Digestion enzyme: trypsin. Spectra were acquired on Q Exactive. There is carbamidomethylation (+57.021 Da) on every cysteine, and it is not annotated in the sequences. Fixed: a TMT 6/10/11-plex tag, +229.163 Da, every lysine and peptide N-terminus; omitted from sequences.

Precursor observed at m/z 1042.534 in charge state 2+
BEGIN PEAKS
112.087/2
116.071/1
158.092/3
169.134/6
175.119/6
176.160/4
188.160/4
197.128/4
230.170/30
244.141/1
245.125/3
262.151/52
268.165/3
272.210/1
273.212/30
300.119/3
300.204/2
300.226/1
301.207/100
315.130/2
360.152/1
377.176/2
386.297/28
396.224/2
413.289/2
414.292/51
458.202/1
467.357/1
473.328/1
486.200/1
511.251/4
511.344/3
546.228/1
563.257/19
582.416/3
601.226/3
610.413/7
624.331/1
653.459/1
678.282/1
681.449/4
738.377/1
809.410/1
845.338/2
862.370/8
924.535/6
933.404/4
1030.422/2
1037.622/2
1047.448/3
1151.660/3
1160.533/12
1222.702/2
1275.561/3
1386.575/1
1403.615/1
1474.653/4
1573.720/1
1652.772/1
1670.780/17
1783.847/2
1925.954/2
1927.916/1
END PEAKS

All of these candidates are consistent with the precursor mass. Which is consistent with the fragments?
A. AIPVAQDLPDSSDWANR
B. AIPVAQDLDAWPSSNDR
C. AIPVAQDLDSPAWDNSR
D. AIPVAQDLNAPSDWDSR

Which one? D, AIPVAQDLNAPSDWDSR.

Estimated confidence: secure
Fragment ions: {"175.119": "y1", "262.151": "y2", "377.176": "y3", "563.257": "y4", "678.282": "y5", "862.370": "y7", "933.404": "y8", "1047.448": "y9", "1160.533": "y10", "1275.561": "y11", "1403.615": "y12", "1474.653": "y13", "1573.720": "y14", "1670.780": "y15", "1783.847": "y16", "301.207": "b1", "414.292": "b2", "511.344": "b3", "610.413": "b4", "681.449": "b5", "924.535": "b7", "1037.622": "b8", "1151.660": "b9", "1222.702": "b10", "158.092": "y1-NH3", "244.141": "y2-H2O", "245.125": "y2-NH3", "360.152": "y3-NH3", "546.228": "y4-NH3", "845.338": "y7-NH3", "458.202": "y8-H2O++", "1030.422": "y9-NH3", "1652.772": "y15-H2O", "273.212": "a1", "386.297": "a2", "582.416": "a4", "653.459": "a5", "169.134": "int PV-CO", "197.128": "int PV", "268.165": "int PVA", "300.119": "int PSD", "315.130": "int AQD", "396.224": "int PVAQ", "486.200": "int PSDW", "511.251": "int PVAQD", "601.226": "int PSDWD", "624.331": "int PVAQDL", "112.087": "immonium R-NH3", "230.170": "whole tag"}